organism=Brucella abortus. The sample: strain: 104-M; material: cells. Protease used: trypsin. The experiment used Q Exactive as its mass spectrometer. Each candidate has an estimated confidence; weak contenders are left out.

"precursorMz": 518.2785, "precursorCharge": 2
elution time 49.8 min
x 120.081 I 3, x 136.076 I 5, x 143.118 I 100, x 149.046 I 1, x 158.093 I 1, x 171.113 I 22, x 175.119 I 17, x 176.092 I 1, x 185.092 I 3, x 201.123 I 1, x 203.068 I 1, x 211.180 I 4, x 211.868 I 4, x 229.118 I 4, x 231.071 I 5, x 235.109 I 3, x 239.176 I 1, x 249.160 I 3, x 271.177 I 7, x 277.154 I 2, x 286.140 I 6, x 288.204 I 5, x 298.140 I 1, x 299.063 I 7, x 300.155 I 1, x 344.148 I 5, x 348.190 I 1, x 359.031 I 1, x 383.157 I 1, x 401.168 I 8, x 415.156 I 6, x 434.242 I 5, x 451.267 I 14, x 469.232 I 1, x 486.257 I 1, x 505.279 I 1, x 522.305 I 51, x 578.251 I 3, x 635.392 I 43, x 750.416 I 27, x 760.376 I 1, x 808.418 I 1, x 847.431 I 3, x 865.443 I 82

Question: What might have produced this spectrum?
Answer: GIDDIAYIR 99%

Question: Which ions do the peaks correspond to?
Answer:
| m/z | ion |
|---|---|
| 175.12 | y1 +R |
| 288.20 | y2 +I |
| 451.27 | y3 +Y |
| 522.31 | y4 +A |
| 635.39 | y5 +I |
| 750.42 | y6 +D |
| 865.44 | y7 +D |
| 171.11 | b2 +GI |
| 286.14 | b3 +D |
| 401.17 | b4 +D |
| 158.09 | y1-NH3 |
| 271.18 | y2-NH3 |
| 434.24 | y3-NH3 |
| 505.28 | y4-NH3 |
| 847.43 | y7-H2O |
| 383.16 | b4-H2O |
| 143.12 | a2 |
| 201.12 | int(ID-CO) |
| 229.12 | int(ID) |
| 235.11 | int(AY) |
| 249.16 | int(YI-CO) |
| 277.15 | int(YI) |
| 300.16 | int(DIA) |
| 344.15 | int(IDD) |
| 348.19 | int(IAY) |
| 136.08 | imm. Y |

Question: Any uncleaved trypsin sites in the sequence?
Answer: Zero missed sites.

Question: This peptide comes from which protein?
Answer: Transcriptional repressor NrdR (nrdR, Q57DY4), residues 118 to 126.

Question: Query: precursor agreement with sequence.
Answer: Referenced to the computed m/z of 518.2771, the error is +2.7 ppm.

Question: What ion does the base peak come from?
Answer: m/z 143.118 is labelled a2, which refers to the first 2 residues (GI), charge 1+, minus CO.